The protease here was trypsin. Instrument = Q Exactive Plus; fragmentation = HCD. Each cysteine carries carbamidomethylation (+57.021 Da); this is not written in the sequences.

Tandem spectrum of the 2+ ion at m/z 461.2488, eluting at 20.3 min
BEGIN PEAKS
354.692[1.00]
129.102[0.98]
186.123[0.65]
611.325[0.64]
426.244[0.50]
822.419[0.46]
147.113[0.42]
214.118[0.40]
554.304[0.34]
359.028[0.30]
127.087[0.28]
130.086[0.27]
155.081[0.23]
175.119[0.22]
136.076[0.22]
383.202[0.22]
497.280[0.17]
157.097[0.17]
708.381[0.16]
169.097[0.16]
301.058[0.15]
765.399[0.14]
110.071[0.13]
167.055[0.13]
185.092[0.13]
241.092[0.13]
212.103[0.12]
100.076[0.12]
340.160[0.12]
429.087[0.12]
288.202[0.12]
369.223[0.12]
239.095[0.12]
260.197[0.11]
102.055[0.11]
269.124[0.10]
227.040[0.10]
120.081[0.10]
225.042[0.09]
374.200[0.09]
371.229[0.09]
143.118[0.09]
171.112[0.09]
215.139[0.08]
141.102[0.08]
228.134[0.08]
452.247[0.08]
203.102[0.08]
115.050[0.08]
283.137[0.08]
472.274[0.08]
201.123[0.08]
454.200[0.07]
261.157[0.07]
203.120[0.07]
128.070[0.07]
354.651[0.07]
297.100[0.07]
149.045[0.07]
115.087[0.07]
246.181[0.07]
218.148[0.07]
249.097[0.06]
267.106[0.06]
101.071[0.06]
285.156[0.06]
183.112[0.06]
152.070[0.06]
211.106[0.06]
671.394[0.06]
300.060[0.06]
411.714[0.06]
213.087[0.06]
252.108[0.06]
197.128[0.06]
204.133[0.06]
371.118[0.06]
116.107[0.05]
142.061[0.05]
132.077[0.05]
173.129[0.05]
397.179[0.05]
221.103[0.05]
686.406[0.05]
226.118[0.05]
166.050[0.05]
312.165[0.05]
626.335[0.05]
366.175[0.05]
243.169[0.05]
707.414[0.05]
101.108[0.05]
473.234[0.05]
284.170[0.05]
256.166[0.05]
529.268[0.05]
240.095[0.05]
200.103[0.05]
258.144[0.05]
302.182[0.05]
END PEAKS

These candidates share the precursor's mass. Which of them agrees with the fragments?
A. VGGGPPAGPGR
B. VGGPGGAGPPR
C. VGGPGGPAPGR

B: VGGPGGAGPPR.

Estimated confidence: 99%
Peak identities:
m/z 175.119: y1
m/z 369.223: y3
m/z 426.244: y4
m/z 497.280: y5
m/z 554.304: y6
m/z 611.325: y7
m/z 708.381: y8
m/z 354.692: y8++
m/z 765.399: y9
m/z 383.202: y9++
m/z 822.419: y10
m/z 411.714: y10++
m/z 157.097: b2
m/z 214.118: b3
m/z 129.102: a2
m/z 186.123: a3
m/z 452.247: precursor-H2O++
m/z 115.050: internal-GG
m/z 127.087: internal-GP-CO
m/z 155.081: internal-GP
m/z 212.103: internal-GGP
m/z 226.118: internal-AGP
m/z 269.124: internal-GGPG
m/z 283.137: internal-PGGA
m/z 340.160: internal-PGGAG